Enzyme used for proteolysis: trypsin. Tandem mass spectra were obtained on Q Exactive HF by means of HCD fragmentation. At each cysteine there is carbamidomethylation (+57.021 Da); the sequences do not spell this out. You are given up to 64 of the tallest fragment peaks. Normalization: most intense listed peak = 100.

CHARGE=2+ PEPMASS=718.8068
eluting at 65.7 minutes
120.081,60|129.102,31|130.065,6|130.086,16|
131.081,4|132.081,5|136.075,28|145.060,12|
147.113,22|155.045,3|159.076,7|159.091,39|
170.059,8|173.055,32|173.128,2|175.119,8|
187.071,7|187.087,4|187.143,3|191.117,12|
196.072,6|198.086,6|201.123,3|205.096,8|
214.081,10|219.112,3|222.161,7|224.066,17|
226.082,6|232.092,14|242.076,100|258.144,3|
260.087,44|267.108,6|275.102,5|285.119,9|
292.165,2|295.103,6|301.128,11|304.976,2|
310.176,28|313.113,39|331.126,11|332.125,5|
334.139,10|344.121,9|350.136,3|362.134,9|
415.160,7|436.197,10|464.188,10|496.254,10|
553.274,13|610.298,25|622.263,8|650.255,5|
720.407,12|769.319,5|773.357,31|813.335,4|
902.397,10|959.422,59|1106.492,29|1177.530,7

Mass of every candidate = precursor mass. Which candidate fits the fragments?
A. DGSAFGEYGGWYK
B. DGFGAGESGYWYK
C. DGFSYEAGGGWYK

Answer: A

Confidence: very high, 99%
Peak assignments:
mz,ion
242.076,b3-H2O
120.081,imm(F)
959.422,y8
260.087,b3
159.091,imm(W)
313.113,b4-H2O
173.055,b2
129.102,y1-H2O
773.357,y6
1106.492,y9
310.176,y2
136.075,imm(Y)
610.298,y5
147.113,y1
130.086,y1-NH3
232.092,a3
553.274,y4
145.060,a2
191.117,internal AF-CO
331.126,b4
301.128,internal GGW
902.397,y7
496.254,y3
334.139,internal FGE
205.096,internal FG
1177.530,y10
187.071,internal GE
159.076,internal SA
332.125,internal GEY-H2O
131.081,internal SA-CO
219.112,internal AF
155.045,b2-H2O
350.136,internal GEY
292.165,y2-H2O